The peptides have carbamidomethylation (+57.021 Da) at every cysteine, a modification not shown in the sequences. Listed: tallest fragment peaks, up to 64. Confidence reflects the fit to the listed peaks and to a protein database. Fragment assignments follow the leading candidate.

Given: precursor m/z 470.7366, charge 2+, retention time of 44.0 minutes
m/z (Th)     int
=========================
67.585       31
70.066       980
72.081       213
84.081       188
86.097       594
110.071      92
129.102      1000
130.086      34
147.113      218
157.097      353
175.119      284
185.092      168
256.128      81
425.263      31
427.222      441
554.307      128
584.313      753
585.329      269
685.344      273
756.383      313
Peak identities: immonium P (70.066), immonium L/I (86.097), immonium H (110.071), a2 (157.097), y1 (175.119), b2 (185.092), b3 (256.128), y3 (425.263), y7 2+ (427.222), y4 (554.307), y5 (685.344), y6 (756.383)
Likeliest peptide: SPAMEHLR [almost certain]
Modifications: none; Formula: C39H65N13O12S; Precursor mass error: -1.0 ppm; Neutral mass: 939.459 Da

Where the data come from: organism=Pseudomonas putida KT2440. Sample conditions: strain: PaW85 (KT2440 isogenic); material: whole cells; genotype: rluA deletion; medium: M9 glucose + casamino acids; time: mid-log phase. Digestion protease: trypsin. Instrument used: LTQ Orbitrap XL.